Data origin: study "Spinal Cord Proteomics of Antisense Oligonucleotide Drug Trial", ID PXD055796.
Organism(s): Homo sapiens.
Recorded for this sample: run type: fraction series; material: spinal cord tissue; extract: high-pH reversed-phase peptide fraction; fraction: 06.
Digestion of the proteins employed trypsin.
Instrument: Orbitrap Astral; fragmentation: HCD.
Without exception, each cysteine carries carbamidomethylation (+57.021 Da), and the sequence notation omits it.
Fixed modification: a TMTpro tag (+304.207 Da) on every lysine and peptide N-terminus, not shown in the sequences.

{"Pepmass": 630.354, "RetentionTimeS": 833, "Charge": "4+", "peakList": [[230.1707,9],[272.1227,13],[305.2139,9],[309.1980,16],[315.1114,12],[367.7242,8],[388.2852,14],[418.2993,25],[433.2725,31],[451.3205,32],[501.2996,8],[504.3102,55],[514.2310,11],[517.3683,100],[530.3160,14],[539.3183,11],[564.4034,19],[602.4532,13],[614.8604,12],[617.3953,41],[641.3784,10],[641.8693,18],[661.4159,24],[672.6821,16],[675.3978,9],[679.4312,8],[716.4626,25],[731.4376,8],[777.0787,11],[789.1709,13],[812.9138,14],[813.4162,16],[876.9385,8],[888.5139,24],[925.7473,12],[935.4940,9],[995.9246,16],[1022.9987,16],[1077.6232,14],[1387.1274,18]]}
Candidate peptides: none found